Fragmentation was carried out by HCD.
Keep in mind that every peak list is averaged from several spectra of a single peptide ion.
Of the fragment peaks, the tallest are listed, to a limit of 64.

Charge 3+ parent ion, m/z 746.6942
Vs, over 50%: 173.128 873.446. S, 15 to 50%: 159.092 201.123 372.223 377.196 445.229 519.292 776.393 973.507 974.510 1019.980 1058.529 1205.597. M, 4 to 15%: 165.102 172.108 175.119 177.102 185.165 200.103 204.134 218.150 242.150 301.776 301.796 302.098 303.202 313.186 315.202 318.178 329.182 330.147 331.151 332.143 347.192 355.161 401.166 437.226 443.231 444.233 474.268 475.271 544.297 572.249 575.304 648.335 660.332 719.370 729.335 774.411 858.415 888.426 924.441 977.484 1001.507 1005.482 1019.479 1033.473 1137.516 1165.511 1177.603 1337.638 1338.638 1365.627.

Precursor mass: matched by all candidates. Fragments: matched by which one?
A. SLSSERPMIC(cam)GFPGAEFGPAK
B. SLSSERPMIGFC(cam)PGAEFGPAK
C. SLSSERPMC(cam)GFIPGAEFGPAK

B; SLSSERPMIGFC(cam)PGAEFGPAK. Tally of matched b and y ions: 15 for A, 18 for B and 14 for C.

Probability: 99%
Fragment annotation: 173.128 [a2]; 201.123 [b2]; 218.150 [y2]; 315.202 [y3]; 318.178 [IGF internal]; 355.161 [PGAE internal]; 372.223 [y4]; 437.226 [y9 2+]; 519.292 [y5]; 648.335 [y6]; 660.332 [b6]; 719.370 [y7]; 776.393 [y8]; 873.446 [y9]; 888.426 [b8]; 973.507 [a9]; 1001.507 [b9]; 1019.479 [y19 2+]; 1019.980 [y19 2+ isotope]; 1033.473 [y10]; 1058.529 [b10]; 1177.603 [a11]; 1205.597 [b11]; 1337.638 [a12]; 1338.638 [a12 isotope]; 1365.627 [b12]